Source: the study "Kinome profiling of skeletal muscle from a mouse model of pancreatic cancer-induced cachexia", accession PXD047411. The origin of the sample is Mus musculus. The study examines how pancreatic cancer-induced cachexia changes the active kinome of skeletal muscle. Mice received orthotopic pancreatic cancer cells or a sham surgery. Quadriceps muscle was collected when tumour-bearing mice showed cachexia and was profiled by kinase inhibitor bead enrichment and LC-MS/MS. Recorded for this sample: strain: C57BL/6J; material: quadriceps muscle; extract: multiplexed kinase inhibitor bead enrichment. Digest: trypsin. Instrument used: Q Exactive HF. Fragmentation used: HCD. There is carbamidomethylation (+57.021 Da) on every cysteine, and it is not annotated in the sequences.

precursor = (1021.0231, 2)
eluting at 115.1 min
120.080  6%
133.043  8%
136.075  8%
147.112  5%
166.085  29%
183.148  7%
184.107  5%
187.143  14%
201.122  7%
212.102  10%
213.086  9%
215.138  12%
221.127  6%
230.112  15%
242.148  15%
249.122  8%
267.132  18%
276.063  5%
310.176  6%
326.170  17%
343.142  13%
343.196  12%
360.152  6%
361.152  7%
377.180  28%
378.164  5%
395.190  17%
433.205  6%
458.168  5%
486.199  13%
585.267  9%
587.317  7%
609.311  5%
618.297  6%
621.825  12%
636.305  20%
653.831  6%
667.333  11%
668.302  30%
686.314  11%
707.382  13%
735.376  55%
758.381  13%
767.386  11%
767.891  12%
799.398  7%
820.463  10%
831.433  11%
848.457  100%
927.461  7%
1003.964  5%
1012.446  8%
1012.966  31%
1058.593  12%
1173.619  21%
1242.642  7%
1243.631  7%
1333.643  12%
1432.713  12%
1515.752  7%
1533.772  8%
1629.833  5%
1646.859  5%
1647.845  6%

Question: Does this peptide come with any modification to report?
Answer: None.

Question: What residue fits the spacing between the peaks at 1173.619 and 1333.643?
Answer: A gap of 160.024 fits cysteine (C) with carbamidomethylation, residue mass 160.031.

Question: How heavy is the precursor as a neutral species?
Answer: 2040.032 Da [(m/z − 1.00728) × 2].

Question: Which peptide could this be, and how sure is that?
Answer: IGVDNHVLPLDCVTLQTF [high]

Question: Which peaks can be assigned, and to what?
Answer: 120.080 Imm-F; 133.043 Imm-C(cam); 166.085 y1+; 187.143 int. TL-CO; 201.122 int. VT; 212.102 int. QT-H2O; 215.138 int. TL; 230.112 int. QT; 242.148 int. LQ; 249.122 y2-H2O+; 267.132 y2+; 276.063 int. DC; 326.170 int. PLD; 343.142 int. CVT-H2O; 343.196 int. TLQ; 361.152 int. CVT; 377.180 y3-H2O+; 378.164 y3-NH3+; 395.190 y3+; 486.199 int. PLDC; 585.267 int. PLDCV; 587.317 b11++; 618.297 b6-H2O+; 636.305 b6+; 667.333 b12++; 686.314 int. PLDCVT; 707.382 a7+; 735.376 b7+; 758.381 b14-H2O++; 767.386 b14++; 767.891 b14++ isotope; 820.463 a8+; 831.433 b8-NH3+; 848.457 b8+; 927.461 y16-NH3++; 1058.593 b10+; 1173.619 b11+; 1333.643 b12+; 1432.713 b13+; 1515.752 b14-H2O+; 1533.772 b14+; 1629.833 b15-NH3+; 1646.859 b15+